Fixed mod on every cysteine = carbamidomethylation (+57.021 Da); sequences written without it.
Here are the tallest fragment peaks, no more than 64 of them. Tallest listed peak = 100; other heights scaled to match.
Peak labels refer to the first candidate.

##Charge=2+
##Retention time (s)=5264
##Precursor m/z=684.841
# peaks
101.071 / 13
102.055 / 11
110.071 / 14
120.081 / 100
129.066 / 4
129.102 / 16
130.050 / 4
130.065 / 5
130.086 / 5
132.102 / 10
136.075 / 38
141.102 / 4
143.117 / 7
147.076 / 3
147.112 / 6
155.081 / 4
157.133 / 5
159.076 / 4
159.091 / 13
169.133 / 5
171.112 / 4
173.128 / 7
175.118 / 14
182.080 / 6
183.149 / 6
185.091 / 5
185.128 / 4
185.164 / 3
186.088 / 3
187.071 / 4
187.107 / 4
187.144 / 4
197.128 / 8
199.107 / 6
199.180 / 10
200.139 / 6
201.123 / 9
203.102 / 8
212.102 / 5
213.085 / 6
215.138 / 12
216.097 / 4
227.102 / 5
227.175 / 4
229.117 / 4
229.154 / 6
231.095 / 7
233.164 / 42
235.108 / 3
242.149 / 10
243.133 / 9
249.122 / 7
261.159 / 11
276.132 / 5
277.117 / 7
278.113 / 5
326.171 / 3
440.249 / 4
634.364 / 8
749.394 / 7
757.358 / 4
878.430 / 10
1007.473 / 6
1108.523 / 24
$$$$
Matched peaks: 175.12 = y(1) +R; 634.36 = y(5); 749.39 = y(6) +D; 878.43 = y(7) +E; 1007.47 = y(8) +E; 1108.52 = y(9) +T; 261.16 = b(2) +FI; 233.16 = a(2); 101.07 = imm. Q; 102.06 = imm. E; 120.08 = imm. F
Putative IDs:
  FITEEDFQALR, near certain
Modifications: none | Chemical formula: C62H93N15O20 | Bonds covered: 6 of 10 | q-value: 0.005 | Protein's organism: Danio rerio | Cleavage: one end was not made by the enzyme | Residues the ladder does not order: F1-I2, F7-L10

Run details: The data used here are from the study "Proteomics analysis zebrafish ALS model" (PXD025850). The analysed material came from Danio rerio. Sample details: material: whole larvae; time: 6 days post fertilization. Enzymatic digestion was performed using trypsin. The mass spectrometer used for acquisition was Q Exactive.